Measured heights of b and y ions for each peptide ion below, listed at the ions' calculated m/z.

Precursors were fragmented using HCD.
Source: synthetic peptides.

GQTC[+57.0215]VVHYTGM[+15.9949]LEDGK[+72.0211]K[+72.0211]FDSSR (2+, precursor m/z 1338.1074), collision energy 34
1363.613	1000 = b12+
1068.532	956 = y8+
349.183	892 = y3+
175.119	254 = y1+

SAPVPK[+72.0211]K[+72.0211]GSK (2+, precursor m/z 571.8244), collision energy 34
788.451	1000 = y6+
394.729	281 = y6++
984.572	110 = y8+
256.129	95 = b3+
491.282	86 = y4+
492.790	70 = y8++
887.520	59 = y7+
159.076	44 = b2+
691.398	38 = y5+
355.198	14 = b4+
444.263	13 = y7++
291.166	11 = y3+
147.113	11 = y1+
234.145	6 = y2+
528.308	4 = y9++

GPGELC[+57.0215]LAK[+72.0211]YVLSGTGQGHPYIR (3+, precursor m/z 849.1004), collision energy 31
548.319	1000 = y4+
1172.581	615 = y11+
155.081	414 = b2+
1085.549	358 = y10+
1285.665	304 = y12+
175.119	288 = y1+
341.146	269 = b4+
927.480	259 = y8+
212.103	219 = b3+
643.336	201 = y12++
742.399	185 = y6+
1028.527	138 = y9+
586.794	133 = y11++
454.230	130 = b5+
870.458	129 = y7+
1384.733	129 = y13+
774.402	124 = y14++
685.378	117 = y5+
909.979	114 = y16++
464.243	102 = y8++
1547.797	96 = y14+
966.521	79 = y17++
692.870	78 = y13++
998.498	59 = b9+
543.278	55 = y10++
343.193	54 = y5++
514.767	49 = y9++
288.203	47 = y2+
874.460	45 = y15++
727.344	36 = b7+
1260.629	25 = b11+
1818.950	24 = y16+
451.266	19 = y3+
798.381	17 = b8+
759.387	17 = b14++
1161.561	15 = b10+
1747.913	11 = y15+
1196.110	11 = y21++
371.703	10 = y6++
274.663	7 = y4++
435.733	6 = y7++
1167.599	3 = y20++
1048.017	3 = b20++
1932.034	3 = y17+
1103.078	2 = y19++

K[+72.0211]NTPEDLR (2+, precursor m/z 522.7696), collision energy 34
532.273	1000 = y4+
175.119	912 = y1+
315.166	822 = b2+
403.230	419 = y3+
416.214	177 = b3+
288.203	65 = y2+

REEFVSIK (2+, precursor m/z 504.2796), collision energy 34
748.362	1000 = b6+
147.113	881 = y1+
661.330	416 = b5+
861.446	361 = b7+
562.262	311 = b4+
260.197	283 = y2+
347.229	125 = y3+
415.194	99 = b3+
374.685	93 = b6++
286.151	32 = b2+

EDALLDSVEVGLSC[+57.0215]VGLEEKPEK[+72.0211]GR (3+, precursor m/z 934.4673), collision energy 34
175.119	1000 = y1+
316.114	502 = b3+
658.352	459 = y5+
1214.638	419 = y10+
245.077	340 = b2+
865.941	248 = y15++
1121.051	193 = b21++
579.312	186 = y9++
232.140	166 = y2+

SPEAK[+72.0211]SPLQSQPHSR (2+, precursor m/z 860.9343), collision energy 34
1049.549	1000 = y9+
1136.581	833 = y10+
496.263	413 = y4+
314.135	295 = b3+
1336.697	280 = y11+
711.353	189 = y6+
385.172	185 = b4+
185.092	177 = b2+
585.288	141 = b5+
1407.734	139 = y12+
839.412	136 = y7+
175.119	96 = y1+
672.320	69 = b6+
262.151	68 = y2+
952.496	61 = y8+
1536.776	61 = y13+
624.321	53 = y5+
525.278	48 = y9++
399.210	37 = y3+
817.418	27 = y14++
568.794	17 = y10++
549.277	15 = b10++
769.373	10 = b7+
1010.515	10 = b9+
1546.750	9 = b14+
882.457	8 = b8+
1225.606	8 = b11+
1097.547	8 = b10+

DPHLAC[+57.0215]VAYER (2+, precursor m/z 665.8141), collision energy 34
868.398	1000 = y7+
981.482	811 = y8+
559.774	469 = y9++
797.361	258 = y6+
608.301	209 = y10++
175.119	204 = y1+
350.146	168 = b3+
1118.541	116 = y9+
538.262	74 = y4+
637.330	53 = y5+
463.230	28 = b4+
467.225	23 = y3+
304.162	17 = y2+
694.298	15 = b6+
534.267	13 = b5+

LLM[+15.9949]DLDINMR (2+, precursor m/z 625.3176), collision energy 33
876.424	1000 = y7+
648.313	722 = y5+
1023.460	596 = y8+
533.286	537 = y4+
761.397	523 = y6+
175.119	383 = y1+
227.175	263 = b2+
420.202	227 = y3+
489.238	102 = b4+
512.234	83 = y8++
306.159	81 = y2+
1136.544	52 = y9+
374.211	36 = b3+
568.776	21 = y9++

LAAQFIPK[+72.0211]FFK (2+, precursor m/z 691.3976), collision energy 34
738.419	1000 = y5+
185.128	325 = b2+
998.571	274 = y7+
851.503	214 = y6+
441.250	126 = y3+
1197.667	59 = y9+
256.166	55 = b3+
641.366	53 = y4+
1126.630	53 = y8+
147.113	45 = y1+
531.293	43 = b5+
294.181	40 = y2+
384.224	40 = b4+
369.713	31 = y5++
1268.704	25 = y10+

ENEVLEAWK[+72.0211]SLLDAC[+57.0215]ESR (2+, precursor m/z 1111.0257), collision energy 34
373.135	1000 = b3+
244.093	621 = b2+
175.119	469 = y1+
262.151	319 = y2+
472.204	279 = b4+
585.288	183 = b5+
785.368	135 = b7+
391.194	121 = y3+
714.330	86 = b6+
1171.563	69 = b9+

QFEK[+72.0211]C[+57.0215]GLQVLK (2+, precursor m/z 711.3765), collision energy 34
147.113	1000 = y1+
260.197	260 = y2+
359.265	125 = y3+
276.134	121 = b2+
657.429	90 = y6+
405.177	79 = b3+
605.293	74 = b4+
487.324	44 = y4+

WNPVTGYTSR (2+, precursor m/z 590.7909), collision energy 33
880.452	1000 = y8+
684.331	499 = y6+
583.283	162 = y5+
783.400	159 = y7+
301.130	118 = b2+
440.730	103 = y8++
175.119	64 = y1+
994.495	53 = y9+
363.199	33 = y3+
526.262	33 = y4+
1006.463	14 = b9+
262.151	14 = y2+
497.751	6 = y9++
919.431	6 = b8+
398.182	5 = b3+

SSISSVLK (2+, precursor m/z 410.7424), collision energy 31
533.329	1000 = y5+
646.413	692 = y6+
175.071	396 = b2+
260.197	230 = y2+
147.113	177 = y1+
733.445	176 = y7+
446.297	162 = y4+
323.710	64 = y6++
288.155	47 = b3+
375.187	36 = b4+
367.226	12 = y7++
561.288	9 = b6+
674.372	1 = b7+